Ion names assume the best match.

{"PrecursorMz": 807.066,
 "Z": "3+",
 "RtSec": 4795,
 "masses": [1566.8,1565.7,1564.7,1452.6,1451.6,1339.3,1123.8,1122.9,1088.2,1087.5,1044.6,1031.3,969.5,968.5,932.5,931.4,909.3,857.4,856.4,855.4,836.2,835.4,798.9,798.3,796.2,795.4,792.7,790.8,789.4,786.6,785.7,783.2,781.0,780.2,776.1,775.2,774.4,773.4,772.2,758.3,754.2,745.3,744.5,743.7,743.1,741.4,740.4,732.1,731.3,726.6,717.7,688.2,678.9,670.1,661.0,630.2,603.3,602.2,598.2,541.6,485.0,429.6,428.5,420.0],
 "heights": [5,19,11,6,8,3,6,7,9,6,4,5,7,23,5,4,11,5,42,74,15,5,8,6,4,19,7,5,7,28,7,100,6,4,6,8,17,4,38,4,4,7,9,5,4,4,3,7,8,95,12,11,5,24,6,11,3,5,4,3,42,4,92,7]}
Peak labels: 630.2 y5 | 758.3 y6 | 855.4 y7 | 428.5 y7^2 | 968.5 y8 | 485.0 y8^2 | 781.0 y13^2 | 670.1 b10^2 | 1451.6 b11 | 726.6 b11^2 | 1564.7 b12 | 783.2 b12^2 | 740.4 y6-18 | 741.4 y6-17 | 717.7 b11-18^2 or b11-17^2 | 774.4 b12-18^2 or b12-17^2 | 856.4 y7 isotope | 969.5 y8 isotope | 1452.6 b11 isotope
Ranking:
1. (tmt)-NTNDANSC(triox)QIIIPQNQVNR [more likely than not, 80%]
Neutral mass: 2418.176 Da

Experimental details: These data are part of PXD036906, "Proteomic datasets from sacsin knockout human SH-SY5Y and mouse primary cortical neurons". Taxon: Mus musculus. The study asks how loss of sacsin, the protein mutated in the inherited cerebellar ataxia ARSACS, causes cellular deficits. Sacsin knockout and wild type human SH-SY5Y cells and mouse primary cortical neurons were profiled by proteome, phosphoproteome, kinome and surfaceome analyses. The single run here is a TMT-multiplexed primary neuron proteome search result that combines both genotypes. Enzymatic digestion was performed using trypsin. Note that fragmentation was by CID. Low-resolution MS/MS; allow 0.5 m/z on fragment masses.